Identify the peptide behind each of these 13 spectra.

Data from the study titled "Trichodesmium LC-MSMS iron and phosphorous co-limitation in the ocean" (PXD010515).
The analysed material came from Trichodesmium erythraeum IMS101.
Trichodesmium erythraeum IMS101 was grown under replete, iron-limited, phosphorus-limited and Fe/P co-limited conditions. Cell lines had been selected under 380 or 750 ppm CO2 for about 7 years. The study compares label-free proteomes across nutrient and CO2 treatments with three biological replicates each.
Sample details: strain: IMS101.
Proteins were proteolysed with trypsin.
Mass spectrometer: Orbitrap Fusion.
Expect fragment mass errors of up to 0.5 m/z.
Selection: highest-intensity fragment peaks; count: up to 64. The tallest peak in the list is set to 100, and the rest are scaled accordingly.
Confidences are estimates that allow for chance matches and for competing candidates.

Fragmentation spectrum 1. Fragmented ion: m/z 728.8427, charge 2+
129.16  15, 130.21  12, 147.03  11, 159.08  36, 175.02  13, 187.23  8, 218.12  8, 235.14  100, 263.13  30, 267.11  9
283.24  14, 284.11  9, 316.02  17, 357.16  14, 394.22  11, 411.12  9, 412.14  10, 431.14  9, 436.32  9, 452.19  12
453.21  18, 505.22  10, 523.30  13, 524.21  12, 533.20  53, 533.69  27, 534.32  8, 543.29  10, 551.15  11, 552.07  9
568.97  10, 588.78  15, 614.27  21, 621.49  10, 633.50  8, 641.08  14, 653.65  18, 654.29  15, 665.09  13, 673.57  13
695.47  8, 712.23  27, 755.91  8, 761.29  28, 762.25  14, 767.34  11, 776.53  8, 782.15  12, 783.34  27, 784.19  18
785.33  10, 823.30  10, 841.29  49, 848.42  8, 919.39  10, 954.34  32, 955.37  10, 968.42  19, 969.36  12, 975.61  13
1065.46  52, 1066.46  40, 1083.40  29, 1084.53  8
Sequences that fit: {"DFEPGKEMAFSAK": "confident"}
Mods: none
Share of listed intensity explained: 39%
Source protein: Trigger factor (tig, Q118P4)
Organism: Trichodesmium erythraeum
Peak annotations:
* 129.16 = y1-H2O
* 147.03 = y1
* 218.12 = y2
* 235.14 = a2
* 263.13 = b2
* 452.19 = y4
* 505.22 = y5-H2O
* 523.30 = y5
* 533.20 = y10^2
* 654.29 = y6
* 783.34 = y7
* 784.19 = y7 iso1
* 968.42 = y9
* 969.36 = y9 iso1
* 1065.46 = y10
* 1066.46 = y10 iso1

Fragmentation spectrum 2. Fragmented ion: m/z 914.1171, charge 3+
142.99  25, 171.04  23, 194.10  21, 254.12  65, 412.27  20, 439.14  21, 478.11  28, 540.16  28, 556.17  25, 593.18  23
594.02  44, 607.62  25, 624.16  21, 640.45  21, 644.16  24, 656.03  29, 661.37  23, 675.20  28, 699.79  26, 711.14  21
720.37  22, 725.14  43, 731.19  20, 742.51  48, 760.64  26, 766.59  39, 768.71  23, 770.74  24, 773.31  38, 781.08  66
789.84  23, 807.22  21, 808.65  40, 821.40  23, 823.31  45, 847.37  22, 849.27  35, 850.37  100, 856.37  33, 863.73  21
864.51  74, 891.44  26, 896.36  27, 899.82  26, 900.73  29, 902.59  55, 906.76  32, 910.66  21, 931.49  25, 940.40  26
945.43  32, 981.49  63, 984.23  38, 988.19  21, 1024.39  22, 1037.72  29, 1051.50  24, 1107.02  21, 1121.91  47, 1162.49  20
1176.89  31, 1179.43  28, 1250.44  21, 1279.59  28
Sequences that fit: {"AVTVQDTEVSETTTVEKTEVSETTR": "probable"}
Mods: none
Share of listed intensity explained: 15%
Source protein: DUF3134 domain-containing protein (Tery_4590, Q10W08)
Organism: Trichodesmium erythraeum
Peak annotations:
* 142.99 = a2
* 171.04 = b2
* 254.12 = b3-H2O or y4^2
* 593.18 = y5
* 821.40 = y7
* 856.37 = y15^2
* 899.82 = y16^2
* 1121.91 = y20^2
* 1162.49 = y10-NH3
* 1179.43 = y10

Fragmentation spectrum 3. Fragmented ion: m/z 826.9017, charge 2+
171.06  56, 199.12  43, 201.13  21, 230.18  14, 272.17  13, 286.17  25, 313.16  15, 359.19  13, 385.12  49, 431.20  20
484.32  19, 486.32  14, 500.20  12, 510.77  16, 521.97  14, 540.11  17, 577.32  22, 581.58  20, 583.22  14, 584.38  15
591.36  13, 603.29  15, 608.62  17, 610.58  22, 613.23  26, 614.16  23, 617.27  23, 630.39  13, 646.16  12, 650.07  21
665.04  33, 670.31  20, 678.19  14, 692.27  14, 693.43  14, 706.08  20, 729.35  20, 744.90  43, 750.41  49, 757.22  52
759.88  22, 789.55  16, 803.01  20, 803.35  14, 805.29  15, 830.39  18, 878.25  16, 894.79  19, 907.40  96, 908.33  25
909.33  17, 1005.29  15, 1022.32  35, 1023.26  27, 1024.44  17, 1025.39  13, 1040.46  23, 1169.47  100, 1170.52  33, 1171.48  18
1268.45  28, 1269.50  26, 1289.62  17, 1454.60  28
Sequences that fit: {"VVADVFDSNESMLAR": "confident"}
Mods: none
Share of listed intensity explained: 43%
Source protein: Extracellular solute-binding protein, family 1 (Tery_2804, Q110U4)
Organism: Trichodesmium erythraeum
Peak annotations:
* 171.06 = a2
* 199.12 = b2
* 359.19 = y3
* 385.12 = b4
* 484.32 = b5
* 577.32 = y5
* 603.29 = a6
* 613.23 = b6-H2O
* 692.27 = y12^2
* 803.35 = y7-NH3
* 907.40 = y8
* 908.33 = y8 iso1
* 1022.32 = y9
* 1023.26 = y9 iso1
* 1169.47 = y10
* 1170.52 = y10 iso1
* 1268.45 = y11
* 1269.50 = y11 iso1
* 1454.60 = y13

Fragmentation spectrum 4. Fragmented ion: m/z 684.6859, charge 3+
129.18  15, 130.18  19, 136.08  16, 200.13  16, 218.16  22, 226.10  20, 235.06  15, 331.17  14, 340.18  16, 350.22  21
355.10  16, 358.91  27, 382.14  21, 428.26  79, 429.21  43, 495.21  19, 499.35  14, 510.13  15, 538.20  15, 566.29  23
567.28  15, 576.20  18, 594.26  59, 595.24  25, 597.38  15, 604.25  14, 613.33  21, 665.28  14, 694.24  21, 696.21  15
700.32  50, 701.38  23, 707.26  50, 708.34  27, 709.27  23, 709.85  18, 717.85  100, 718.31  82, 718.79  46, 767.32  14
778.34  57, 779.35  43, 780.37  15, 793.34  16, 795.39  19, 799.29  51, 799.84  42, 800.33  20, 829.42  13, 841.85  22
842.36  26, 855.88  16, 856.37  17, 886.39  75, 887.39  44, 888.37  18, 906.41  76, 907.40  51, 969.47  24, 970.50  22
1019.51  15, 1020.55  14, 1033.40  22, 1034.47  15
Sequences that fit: {"IVHDELAQIM(ox)GESNAPLAK": "confident"}
Mods: oxidation on M10
Share of listed intensity explained: 44%
Source protein: Signal recognition particle protein (ffh, Q111T7)
Organism: Trichodesmium erythraeum
Peak annotations:
* 218.16 = y2
* 331.17 = y3
* 350.22 = b3
* 428.26 = y4
* 499.35 = y5
* 510.13 = b9^2
* 576.20 = b5-H2O
* 594.26 = b5
* 595.24 = b5 iso1
* 613.33 = y6
* 700.32 = y7
* 701.38 = y7 iso1
* 707.26 = b6
* 708.34 = b6 iso1
* 778.34 = b7
* 829.42 = y8
* 886.39 = y9
* 887.39 = y9 iso1
* 906.41 = b8
* 907.40 = b8 iso1
* 1019.51 = b9
* 1033.40 = y10
* 1034.47 = y10 iso1

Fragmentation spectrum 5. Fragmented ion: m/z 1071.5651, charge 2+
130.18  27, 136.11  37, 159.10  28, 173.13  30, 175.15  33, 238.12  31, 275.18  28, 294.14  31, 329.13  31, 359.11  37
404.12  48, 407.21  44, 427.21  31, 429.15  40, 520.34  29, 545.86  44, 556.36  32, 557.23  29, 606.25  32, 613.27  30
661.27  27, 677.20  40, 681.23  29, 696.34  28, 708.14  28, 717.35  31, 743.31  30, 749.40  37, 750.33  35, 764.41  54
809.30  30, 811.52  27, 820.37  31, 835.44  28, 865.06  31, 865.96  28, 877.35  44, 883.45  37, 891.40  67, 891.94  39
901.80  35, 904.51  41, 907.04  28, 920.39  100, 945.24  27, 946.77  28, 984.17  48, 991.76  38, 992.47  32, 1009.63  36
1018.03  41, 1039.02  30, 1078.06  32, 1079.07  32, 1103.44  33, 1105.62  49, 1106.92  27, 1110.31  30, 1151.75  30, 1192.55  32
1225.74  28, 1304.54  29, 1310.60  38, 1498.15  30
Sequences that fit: {"VVYPPVLLNDQNISWEQK": "probable"}
Mods: none
Share of listed intensity explained: 11%
Source protein: Glycosyl transferase, group 1 (Tery_2524, Q111U5)
Organism: Trichodesmium erythraeum
Peak annotations:
* 136.11 = Y immonium
* 159.10 = W immonium
* 275.18 = y2
* 404.12 = y3
* 556.36 = b5
* 677.20 = y5
* 904.51 = y7

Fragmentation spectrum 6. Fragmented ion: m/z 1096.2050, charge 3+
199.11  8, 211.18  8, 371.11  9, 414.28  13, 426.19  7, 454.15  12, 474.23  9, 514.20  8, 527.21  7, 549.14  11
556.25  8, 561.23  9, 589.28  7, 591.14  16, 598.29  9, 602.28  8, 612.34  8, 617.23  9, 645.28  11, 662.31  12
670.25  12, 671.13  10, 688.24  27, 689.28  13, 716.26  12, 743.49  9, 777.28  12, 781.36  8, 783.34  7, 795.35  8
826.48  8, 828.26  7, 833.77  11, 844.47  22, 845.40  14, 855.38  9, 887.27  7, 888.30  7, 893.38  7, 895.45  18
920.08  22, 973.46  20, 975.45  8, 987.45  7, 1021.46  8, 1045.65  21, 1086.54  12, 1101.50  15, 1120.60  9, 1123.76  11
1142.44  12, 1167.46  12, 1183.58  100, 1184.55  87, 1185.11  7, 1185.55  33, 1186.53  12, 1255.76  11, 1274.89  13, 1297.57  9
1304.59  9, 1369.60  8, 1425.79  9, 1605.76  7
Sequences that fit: {"DITNM(ox)ADIPSGETTDPTSQIPIEELQLSVR": "probable"}
Mods: oxidation on M5
Share of listed intensity explained: 43%
Source protein: DNA-directed RNA polymerase subunit alpha (rpoA, Q110D1)
Organism: Trichodesmium erythraeum
Peak annotations:
* 426.19 = b4-H2O
* 474.23 = y4
* 591.14 = b5
* 602.28 = y5
* 645.28 = b6-NH3
* 662.31 = b6
* 777.28 = b7
* 826.48 = y7-H2O
* 844.47 = y7
* 845.40 = y7 iso1
* 855.38 = y15^2
* 973.46 = y8
* 987.45 = b9
* 1086.54 = y9
* 1183.58 = y10
* 1184.55 = y10 iso1
* 1255.76 = y23^2
* 1304.59 = y24-NH3^2 or y24-H2O^2

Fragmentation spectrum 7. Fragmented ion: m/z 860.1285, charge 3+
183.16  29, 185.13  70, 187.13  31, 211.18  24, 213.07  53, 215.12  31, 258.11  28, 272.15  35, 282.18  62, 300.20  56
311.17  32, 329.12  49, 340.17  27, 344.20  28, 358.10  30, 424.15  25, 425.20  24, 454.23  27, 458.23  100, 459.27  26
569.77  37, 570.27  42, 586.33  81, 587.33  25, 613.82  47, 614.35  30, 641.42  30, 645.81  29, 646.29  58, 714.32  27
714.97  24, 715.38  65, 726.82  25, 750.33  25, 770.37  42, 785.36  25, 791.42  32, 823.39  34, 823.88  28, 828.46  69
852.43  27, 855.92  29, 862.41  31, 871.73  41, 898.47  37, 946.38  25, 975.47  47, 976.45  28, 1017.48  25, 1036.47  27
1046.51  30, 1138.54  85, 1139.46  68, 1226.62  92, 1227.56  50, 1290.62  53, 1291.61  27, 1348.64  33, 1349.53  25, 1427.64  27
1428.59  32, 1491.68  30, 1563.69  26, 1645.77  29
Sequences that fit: {"IVSVAANTIFAGGSPM(ox)AFLEKPSVR": "probable"}
Mods: oxidation on M16
Share of listed intensity explained: 40%
Source protein: Phycobiliprotein ApcE (Tery_2210, Q112Y5)
Organism: Trichodesmium erythraeum
Peak annotations:
* 185.13 = a2
* 213.07 = b2
* 272.15 = a3
* 282.18 = b3-H2O
* 300.20 = b3
* 344.20 = y3-NH3
* 358.10 = y6^2
* 458.23 = y4
* 459.27 = y4 iso1
* 586.33 = y5
* 587.33 = y5 iso1
* 645.81 = y11^2
* 715.38 = y6
* 828.46 = y7
* 852.43 = b9-NH3
* 855.92 = y16^2
* 975.47 = y8
* 976.45 = y8 iso1
* 1046.51 = y9
* 1290.62 = y11
* 1291.61 = y11 iso1
* 1491.68 = y14

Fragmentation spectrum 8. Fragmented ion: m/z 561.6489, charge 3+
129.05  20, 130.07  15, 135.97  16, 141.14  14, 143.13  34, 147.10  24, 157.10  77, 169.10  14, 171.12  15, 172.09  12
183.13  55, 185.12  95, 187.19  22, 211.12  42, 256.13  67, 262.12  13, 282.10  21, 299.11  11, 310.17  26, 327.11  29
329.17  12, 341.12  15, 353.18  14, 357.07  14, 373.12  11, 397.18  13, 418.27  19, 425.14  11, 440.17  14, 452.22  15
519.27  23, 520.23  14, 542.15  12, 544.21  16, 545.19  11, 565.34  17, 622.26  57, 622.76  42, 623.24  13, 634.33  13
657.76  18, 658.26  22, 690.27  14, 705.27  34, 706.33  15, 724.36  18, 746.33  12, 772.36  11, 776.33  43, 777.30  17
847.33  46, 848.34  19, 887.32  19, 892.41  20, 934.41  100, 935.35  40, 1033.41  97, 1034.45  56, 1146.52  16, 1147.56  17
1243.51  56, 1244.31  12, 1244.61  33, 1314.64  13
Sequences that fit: {"IAALAPIVSAAADKEDK": "confident"}
Mods: none
Share of listed intensity explained: 58%
Source protein: ATPase, BadF/BadG/BcrA/BcrD type (Tery_2501, Q111W6)
Organism: Trichodesmium erythraeum
Peak annotations:
* 129.05 = y1-H2O
* 147.10 = y1
* 157.10 = a2
* 185.12 = b2
* 256.13 = b3
* 262.12 = y2
* 353.18 = y6^2
* 373.12 = y3-H2O
* 440.17 = b5
* 519.27 = y4
* 622.26 = y12^2
* 634.33 = y5
* 658.26 = y13^2
* 705.27 = y6
* 706.33 = y6 iso1
* 776.33 = y7
* 777.30 = y7 iso1
* 847.33 = y8
* 848.34 = y8 iso1
* 934.41 = y9
* 935.35 = y9 iso1
* 1033.41 = y10
* 1034.45 = y10 iso1
* 1146.52 = y11
* 1243.51 = y12
* 1314.64 = y13

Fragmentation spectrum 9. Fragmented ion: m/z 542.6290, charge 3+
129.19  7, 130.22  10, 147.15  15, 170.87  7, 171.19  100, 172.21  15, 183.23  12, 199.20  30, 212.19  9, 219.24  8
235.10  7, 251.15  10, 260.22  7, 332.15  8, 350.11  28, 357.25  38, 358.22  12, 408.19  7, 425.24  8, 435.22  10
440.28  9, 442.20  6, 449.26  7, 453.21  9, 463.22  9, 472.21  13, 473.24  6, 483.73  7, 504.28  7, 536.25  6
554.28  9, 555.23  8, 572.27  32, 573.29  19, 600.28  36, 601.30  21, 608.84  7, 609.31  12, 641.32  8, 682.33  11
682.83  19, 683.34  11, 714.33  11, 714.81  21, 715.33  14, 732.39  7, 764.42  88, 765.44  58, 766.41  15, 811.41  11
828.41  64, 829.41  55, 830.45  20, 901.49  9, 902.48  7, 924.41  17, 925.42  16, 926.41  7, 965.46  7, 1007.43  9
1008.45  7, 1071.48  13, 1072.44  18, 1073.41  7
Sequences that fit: {"VVFSDLHPNIM(ox)PLK": "confident"}
Mods: oxidation on M11
Share of listed intensity explained: 33%
Source protein: Methyltransferase small domain-containing protein (Tery_4387, Q10WJ8)
Organism: Trichodesmium erythraeum
Peak annotations:
* 129.19 = y1-H2O
* 147.15 = y1
* 171.19 = a2
* 199.20 = b2
* 260.22 = y2
* 357.25 = y3
* 358.22 = y3 iso1
* 483.73 = y8^2
* 504.28 = y4
* 600.28 = y5-NH3
* 641.32 = y11^2
* 714.81 = y12^2
* 828.41 = y7
* 965.46 = y8

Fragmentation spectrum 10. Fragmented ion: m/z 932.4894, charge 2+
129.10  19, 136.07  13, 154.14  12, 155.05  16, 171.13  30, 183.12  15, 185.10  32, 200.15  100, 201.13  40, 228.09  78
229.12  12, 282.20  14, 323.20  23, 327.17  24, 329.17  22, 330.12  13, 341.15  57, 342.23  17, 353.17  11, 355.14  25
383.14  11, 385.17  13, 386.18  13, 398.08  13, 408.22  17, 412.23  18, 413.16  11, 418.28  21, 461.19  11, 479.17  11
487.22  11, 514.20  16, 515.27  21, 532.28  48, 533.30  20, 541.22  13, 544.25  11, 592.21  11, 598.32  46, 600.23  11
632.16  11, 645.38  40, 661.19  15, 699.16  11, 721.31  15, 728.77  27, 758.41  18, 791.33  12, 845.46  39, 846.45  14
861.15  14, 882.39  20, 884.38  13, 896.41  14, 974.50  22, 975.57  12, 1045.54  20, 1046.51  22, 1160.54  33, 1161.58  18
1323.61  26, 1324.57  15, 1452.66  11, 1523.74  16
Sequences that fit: {"NILAEYDAESLLNTGIK": "confident"}
Mods: none
Share of listed intensity explained: 54%
Source protein: Uncharacterized protein (Tery_3158, Q10ZN8)
Organism: Trichodesmium erythraeum
Peak annotations:
* 129.10 = y1-H2O
* 136.07 = Y immonium
* 200.15 = a2
* 228.09 = b2
* 323.20 = b3-H2O
* 341.15 = b3
* 412.23 = b4
* 418.28 = y4
* 514.20 = y5-H2O or y10-H2O^2
* 515.27 = y5-NH3
* 532.28 = y5
* 533.30 = y5 iso1
* 541.22 = b5
* 645.38 = y6
* 758.41 = y7
* 791.33 = a7
* 845.46 = y8
* 846.45 = y8 iso1
* 974.50 = y9
* 975.57 = y9 iso1
* 1045.54 = y10
* 1160.54 = y11
* 1161.58 = y11 iso1
* 1323.61 = y12
* 1324.57 = y12 iso1
* 1452.66 = y13
* 1523.74 = y14

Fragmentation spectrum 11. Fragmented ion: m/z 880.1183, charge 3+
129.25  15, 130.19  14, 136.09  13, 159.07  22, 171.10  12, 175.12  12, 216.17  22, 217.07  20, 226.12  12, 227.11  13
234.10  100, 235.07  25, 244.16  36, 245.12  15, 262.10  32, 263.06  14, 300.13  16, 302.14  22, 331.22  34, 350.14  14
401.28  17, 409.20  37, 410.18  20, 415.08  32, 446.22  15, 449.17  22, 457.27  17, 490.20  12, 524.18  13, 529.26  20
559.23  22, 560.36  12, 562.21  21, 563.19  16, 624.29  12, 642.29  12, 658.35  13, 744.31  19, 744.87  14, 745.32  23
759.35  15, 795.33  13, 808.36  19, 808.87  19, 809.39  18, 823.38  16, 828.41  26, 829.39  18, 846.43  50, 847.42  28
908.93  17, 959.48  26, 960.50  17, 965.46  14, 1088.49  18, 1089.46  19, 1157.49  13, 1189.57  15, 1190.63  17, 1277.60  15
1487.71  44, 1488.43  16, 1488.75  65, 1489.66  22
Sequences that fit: {"NFFDWLLSKPNSTEISTVIDSPK": "confident"}
Mods: none
Share of listed intensity explained: 50%
Source protein: PatU (Tery_0160, Q11A20)
Organism: Trichodesmium erythraeum
Peak annotations:
* 159.07 = W immonium
* 226.12 = y2-H2O
* 227.11 = y2-NH3
* 234.10 = a2
* 244.16 = y2
* 262.10 = b2
* 331.22 = y3
* 409.20 = b3
* 446.22 = y4
* 524.18 = b4
* 559.23 = y5
* 658.35 = y6
* 744.87 = y14^2
* 759.35 = y7
* 795.33 = a6
* 808.87 = y15^2
* 823.38 = b6
* 828.41 = y8-H2O
* 846.43 = y8
* 847.42 = y8 iso1
* 908.93 = y17^2
* 959.48 = y9
* 960.50 = y9 iso1
* 965.46 = y18^2
* 1088.49 = y10
* 1189.57 = y11
* 1487.71 = y14

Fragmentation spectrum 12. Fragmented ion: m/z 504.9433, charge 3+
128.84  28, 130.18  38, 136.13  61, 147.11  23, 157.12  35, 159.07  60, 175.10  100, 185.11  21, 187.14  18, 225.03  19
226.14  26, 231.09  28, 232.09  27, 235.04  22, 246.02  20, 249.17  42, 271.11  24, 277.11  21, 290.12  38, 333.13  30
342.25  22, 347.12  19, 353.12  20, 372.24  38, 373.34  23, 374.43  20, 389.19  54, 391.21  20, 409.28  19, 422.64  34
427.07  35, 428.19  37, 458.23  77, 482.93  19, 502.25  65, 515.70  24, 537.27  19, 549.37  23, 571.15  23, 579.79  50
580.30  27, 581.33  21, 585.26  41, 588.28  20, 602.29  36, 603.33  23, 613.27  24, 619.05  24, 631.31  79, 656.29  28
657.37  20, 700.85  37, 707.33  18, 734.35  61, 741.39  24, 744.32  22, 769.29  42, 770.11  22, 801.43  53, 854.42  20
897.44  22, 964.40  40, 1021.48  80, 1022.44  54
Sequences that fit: {"IAGLHGYGIEIVDR": "confident"}
Mods: none
Share of listed intensity explained: 43%
Source protein: Riboflavin biosynthesis protein RibBA (ribBA, Q10WC5)
Organism: Trichodesmium erythraeum
Peak annotations:
* 136.13 = Y immonium
* 157.12 = a2 or y1-H2O
* 175.10 = y1
* 185.11 = b2
* 290.12 = y2
* 389.19 = y3
* 482.93 = y8^2
* 502.25 = y4
* 549.37 = b6
* 579.79 = y10^2
* 613.27 = y5-H2O
* 631.31 = y5
* 700.85 = y13^2
* 744.32 = y6
* 769.29 = b8
* 770.11 = b8 iso1
* 801.43 = y7
* 964.40 = y8
* 1021.48 = y9
* 1022.44 = y9 iso1

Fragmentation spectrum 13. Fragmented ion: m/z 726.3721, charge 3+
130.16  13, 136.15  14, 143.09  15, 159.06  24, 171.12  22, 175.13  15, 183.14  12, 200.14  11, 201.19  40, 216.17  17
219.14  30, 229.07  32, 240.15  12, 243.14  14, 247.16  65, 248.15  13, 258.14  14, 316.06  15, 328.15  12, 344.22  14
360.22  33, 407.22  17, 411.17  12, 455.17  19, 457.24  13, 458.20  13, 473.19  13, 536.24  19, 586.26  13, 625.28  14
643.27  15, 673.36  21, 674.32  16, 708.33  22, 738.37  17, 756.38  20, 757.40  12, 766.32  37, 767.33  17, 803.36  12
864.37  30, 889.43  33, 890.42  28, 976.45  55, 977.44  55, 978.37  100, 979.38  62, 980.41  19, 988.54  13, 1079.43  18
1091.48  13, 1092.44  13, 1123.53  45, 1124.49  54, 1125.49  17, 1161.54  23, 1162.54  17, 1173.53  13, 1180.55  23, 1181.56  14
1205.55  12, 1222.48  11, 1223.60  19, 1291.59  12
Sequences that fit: {"VALEETLIQTSQTNIEMEK": "probable"}
Mods: none
Share of listed intensity explained: 19%
Source protein: Tetratricopeptide TPR_2 (Tery_3314, Q10ZA6)
Organism: Trichodesmium erythraeum
Peak annotations:
* 143.09 = a2
* 171.12 = b2
* 258.14 = y2-H2O
* 407.22 = y3
* 536.24 = y4
* 625.28 = b6-H2O
* 643.27 = b6
* 708.33 = b13^2
* 738.37 = b7-H2O
* 756.38 = b7
* 757.40 = b7 iso1
* 864.37 = y7
* 1079.43 = y9
* 1180.55 = y10
* 1181.56 = y10 iso1
* 1291.59 = y11-NH3